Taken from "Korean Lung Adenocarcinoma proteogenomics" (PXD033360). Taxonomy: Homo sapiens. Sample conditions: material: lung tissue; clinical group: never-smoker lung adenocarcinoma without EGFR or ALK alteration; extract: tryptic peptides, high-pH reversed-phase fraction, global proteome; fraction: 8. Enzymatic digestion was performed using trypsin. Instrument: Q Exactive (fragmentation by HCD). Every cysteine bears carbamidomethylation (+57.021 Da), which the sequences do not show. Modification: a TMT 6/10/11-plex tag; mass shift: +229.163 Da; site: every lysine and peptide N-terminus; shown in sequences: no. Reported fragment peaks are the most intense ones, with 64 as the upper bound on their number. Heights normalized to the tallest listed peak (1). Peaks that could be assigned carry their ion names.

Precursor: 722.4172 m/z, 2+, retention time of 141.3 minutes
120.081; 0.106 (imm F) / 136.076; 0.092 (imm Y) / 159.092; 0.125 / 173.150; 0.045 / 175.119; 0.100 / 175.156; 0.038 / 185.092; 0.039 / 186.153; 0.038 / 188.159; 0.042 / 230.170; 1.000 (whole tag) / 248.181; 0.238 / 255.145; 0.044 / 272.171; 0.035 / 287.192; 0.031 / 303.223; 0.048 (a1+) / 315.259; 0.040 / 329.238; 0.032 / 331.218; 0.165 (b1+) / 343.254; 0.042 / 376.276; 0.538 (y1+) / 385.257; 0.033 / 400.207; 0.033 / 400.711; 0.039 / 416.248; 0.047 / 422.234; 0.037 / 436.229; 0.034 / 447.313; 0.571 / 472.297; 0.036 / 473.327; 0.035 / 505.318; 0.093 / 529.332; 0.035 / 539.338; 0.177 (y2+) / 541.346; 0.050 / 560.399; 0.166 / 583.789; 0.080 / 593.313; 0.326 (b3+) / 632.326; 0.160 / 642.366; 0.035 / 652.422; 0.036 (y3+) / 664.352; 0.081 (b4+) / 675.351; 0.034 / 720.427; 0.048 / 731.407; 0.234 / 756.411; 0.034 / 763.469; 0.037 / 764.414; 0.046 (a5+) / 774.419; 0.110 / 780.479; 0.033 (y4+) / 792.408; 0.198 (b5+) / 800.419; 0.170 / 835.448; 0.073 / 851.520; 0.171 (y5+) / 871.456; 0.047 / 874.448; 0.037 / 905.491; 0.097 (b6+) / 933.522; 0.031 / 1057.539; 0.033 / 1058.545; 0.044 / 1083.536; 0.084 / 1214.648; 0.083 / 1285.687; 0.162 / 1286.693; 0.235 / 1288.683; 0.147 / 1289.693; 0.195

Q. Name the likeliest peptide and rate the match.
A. TFDAQLYK
Confidence in the match: 0.99